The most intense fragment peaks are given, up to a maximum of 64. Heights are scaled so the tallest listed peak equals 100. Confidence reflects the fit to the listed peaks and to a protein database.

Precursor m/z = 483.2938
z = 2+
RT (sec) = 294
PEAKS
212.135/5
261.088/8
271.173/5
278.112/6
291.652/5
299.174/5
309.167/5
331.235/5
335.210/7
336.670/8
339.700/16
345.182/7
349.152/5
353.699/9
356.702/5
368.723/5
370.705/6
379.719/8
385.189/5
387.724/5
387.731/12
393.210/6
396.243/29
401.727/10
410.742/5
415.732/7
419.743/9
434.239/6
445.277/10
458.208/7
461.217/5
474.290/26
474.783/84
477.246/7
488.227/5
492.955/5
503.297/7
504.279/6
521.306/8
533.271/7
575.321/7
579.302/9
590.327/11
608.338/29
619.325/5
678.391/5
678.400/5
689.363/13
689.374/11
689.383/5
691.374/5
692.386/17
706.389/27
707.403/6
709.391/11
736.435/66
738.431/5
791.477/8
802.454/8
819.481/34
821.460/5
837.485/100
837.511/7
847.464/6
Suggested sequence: KTKYNALK
Certainty: almost certain
PTMs: none | Molecular formula: C44H76N12O12 | Intensity explained: 61% | Cleavages seen: 7 of 7 | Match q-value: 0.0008 | Neutral mass: 964.573 Da | Order taken from the database: none
Explained peaks: internal YN 278.11; internal NAL 299.17; y3 331.24; b6-17^2 345.18; internal YNA 349.15; b6^2 353.70; y6^2 368.72; b7-17^2 401.73; y4 445.28; parent-18^2 474.29; parent-17^2 474.78; internal KYNA 477.25; b4-18 503.30; b4-17 504.28; b4 521.31; y5 608.34; a6 678.39; b6-17 689.36; b6 706.39; y6 736.44; a7 791.48; b7-17 802.45; b7 819.48; y7 837.49

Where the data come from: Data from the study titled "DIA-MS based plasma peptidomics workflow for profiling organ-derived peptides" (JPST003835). The sample comes from Mus musculus. Conditions of this sample: material: pancreas; extract: endogenous peptide extract. These peptides were analyzed without prior protease digestion. Mass spectrometer used: timsTOF HT.